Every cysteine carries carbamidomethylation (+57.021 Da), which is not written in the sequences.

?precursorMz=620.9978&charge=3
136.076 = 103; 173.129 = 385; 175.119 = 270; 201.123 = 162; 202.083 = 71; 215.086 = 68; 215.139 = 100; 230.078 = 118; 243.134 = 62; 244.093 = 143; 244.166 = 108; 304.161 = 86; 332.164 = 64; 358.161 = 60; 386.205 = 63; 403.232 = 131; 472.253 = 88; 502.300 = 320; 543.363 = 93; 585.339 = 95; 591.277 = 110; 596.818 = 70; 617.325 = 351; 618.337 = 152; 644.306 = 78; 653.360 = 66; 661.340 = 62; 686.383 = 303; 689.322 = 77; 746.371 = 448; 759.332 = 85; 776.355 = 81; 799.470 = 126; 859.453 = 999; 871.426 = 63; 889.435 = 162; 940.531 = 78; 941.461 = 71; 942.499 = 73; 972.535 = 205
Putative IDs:
  SIDQFANLILEDVVER, firm
Elemental formula: C82H133N21O28
Calculated mass: 1859.9629 Da
Precursor mass error: +4.7 ppm
Backbone bonds with an ion: 11 of 15
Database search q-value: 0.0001
Interpreted peaks: y1 (175.119), y2 (304.161), y3 (403.232), y4 (502.300), y5 (617.325), y6 (746.371), y7 (859.453), y8 (972.535), b2 (201.123), b5 (591.277), b7 (776.355), b8 (889.435), y3-NH3 (386.205), b6-H2O (644.306), b7-NH3 (759.332), b8-H2O (871.426), a2 (173.129), internal LE-CO (215.139), internal LE (243.134), internal DQ (244.093), internal LED (358.161)
Further peaks fit a co-eluting peptide: MTVLSFISNALTLNNPK (3+), giving y2 (244.166), b3 (332.164), y4 (472.253), y5 (585.339), y6 (686.383), y7 (799.470)

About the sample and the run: The sample was digested using trypsin. Which fragmentation method? HCD.